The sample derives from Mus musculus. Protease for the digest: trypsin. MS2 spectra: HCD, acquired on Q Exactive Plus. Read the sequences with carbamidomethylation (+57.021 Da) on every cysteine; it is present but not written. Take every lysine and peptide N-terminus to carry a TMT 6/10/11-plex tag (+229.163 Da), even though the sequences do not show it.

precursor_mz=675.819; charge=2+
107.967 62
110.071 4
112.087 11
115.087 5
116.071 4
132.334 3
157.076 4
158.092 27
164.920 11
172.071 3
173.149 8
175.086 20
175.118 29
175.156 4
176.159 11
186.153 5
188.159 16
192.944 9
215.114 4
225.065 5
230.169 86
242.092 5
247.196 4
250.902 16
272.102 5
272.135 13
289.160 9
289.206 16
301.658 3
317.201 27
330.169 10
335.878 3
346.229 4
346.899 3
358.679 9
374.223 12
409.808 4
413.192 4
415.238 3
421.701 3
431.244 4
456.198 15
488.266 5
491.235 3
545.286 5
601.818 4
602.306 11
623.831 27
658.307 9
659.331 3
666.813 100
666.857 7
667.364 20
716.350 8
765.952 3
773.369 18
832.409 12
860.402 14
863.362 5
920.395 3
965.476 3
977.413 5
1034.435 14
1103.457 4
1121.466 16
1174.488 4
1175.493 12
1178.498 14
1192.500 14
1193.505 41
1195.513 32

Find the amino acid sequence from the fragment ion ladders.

The 2+ precursor ion, m/z 675.819, has neutral mass 1349.623 Da.

Start at 19.018 (water plus a proton) and follow the y series from the C-terminus:
y1 175.118: +156.100 = R
y 289.160: +114.042 = tentatively N, or G + G
y 491.235: +202.075 = possibly A + M, or D + S
y 863.362: +372.127 = a stretch that the mass alone does not identify
y 920.395: +57.033 = G
y 977.413: +57.018 = G
y 1034.435: +57.022 = G
Last y ion to MH+: 316.20 = S with the terminal +229.16

Reading from the N-terminal end, the b series starts at a proton (1.007):
b1 317.201: +316.194 = S with the terminal +229.16
b2 374.223: +57.022 = G
b3 431.244: +57.021 = G
b4 488.266: +57.022 = G
b5 545.286: +57.020 = G
b6 602.306: +57.020 = G
b7 659.331: +57.025 = G
b8 716.350: +57.019 = G
b9 773.369: +57.019 = G
b10 860.402: +87.033 = S

What the steps support is SGGGGGGGGS[202.075][114.042]R; they leave the rest open.

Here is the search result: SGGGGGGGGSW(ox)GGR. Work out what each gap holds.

202.075: W(ox), 202.074 by calculation
114.042: GG, 114.043 by calculation
Its calculated mass is 1349.628 Da, and the precursor gives 1349.623.

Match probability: 90%
Ion assignments: {"175.118": "y1", "289.160": "y3", "491.235": "y4", "863.362": "y10", "920.395": "y11", "977.413": "y12", "1034.435": "y13", "317.201": "b1", "374.223": "b2", "431.244": "b3", "488.266": "b4", "545.286": "b5", "602.306": "b6", "659.331": "b7", "716.350": "b8", "773.369": "b9", "860.402": "b10", "158.092": "y1-NH3", "215.114": "y2-NH3", "272.135": "y3-NH3", "289.206": "a1", "346.229": "a2", "832.409": "a10", "666.813": "precursor-H2O(2+)", "172.071": "internal GGG", "112.087": "immonium R-NH3", "230.169": "tag ion"}